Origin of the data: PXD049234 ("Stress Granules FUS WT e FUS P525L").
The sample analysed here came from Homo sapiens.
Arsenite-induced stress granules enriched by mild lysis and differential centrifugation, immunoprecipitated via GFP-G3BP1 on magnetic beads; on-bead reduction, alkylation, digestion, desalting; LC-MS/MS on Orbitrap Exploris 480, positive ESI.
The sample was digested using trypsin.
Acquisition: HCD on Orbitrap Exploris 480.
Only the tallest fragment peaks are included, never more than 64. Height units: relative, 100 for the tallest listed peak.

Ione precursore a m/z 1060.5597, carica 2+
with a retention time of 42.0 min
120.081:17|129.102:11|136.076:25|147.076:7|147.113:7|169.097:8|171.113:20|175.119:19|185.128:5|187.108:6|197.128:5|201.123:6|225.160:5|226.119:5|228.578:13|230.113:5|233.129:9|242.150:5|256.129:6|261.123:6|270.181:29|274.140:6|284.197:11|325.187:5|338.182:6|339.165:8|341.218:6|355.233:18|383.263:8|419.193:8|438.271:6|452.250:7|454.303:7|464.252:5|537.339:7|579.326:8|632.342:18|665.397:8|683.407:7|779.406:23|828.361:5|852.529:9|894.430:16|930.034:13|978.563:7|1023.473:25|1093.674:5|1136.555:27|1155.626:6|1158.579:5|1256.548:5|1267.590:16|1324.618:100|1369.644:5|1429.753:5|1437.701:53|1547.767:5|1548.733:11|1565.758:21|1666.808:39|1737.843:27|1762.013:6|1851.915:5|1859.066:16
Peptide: VAVLATQLGMLEDAEQLYR (0.99)
PTMs: none
Molecular formula: C93H154N24O30S
Calculated mass: 2119.0983 Da
Mass error: +3.1 ppm
Share of listed intensity explained: 66%
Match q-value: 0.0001
From protein: Intraflagellar transport protein 140 homolog (IFT140, Q96RY7)
Protein positions: 849-867
Protein's organism: Homo sapiens
Precursor neutral mass: 2119.105 Da
Order not shown by the fragments: V1-A2, A14-E15, Q16-L17
Assigned peaks: immonium Y = 136.08 | b2 = 171.11 | y1 = 175.12 | internal-LA = 185.13 | internal-TQ = 230.11 | internal-QL = 242.15 | b3 = 270.18 | internal-AVL = 284.20 | y2 = 338.18 | internal-AVLA = 355.23 | b4 = 383.26 | b5 = 454.30 | b6-H2O = 537.34 | y4 = 579.33 | b7-H2O = 665.40 | b7 = 683.41 | y6 = 779.41 | y7 = 894.43 | y8 = 1023.47 | y9 = 1136.56 | y10 = 1267.59 | y11 = 1324.62 | y12 = 1437.70 | y13-NH3 = 1548.73 | y13 = 1565.76 | y14 = 1666.81 | y15 = 1737.84